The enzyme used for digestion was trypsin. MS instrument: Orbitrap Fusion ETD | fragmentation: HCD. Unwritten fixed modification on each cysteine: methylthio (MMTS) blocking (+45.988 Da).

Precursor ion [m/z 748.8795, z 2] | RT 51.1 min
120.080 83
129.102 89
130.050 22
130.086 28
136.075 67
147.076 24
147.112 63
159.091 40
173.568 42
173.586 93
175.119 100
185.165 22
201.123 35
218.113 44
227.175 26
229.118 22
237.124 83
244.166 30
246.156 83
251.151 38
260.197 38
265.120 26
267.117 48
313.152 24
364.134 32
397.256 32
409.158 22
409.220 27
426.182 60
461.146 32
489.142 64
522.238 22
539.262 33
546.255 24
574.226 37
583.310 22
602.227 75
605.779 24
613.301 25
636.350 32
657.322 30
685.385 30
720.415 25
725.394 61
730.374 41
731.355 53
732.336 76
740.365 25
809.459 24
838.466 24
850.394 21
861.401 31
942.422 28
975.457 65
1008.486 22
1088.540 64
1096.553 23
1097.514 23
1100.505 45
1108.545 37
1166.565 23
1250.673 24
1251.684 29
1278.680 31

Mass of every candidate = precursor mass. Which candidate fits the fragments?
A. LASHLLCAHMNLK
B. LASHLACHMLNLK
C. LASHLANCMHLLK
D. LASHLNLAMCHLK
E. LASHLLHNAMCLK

LASHLNLAMCHLK (D).

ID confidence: confident
Peak labels:
mz,ion
129.102,y1-H2O
975.457,y8
489.142,internal AMCH
1088.540,y9
147.112,y1
1100.505,b10
260.197,y2
397.256,y3
636.350,b6
861.401,y7
244.166,a3
130.086,y1-NH3
409.220,b4
613.301,y10²⁺
740.365,prec-NH3²⁺
546.255,y4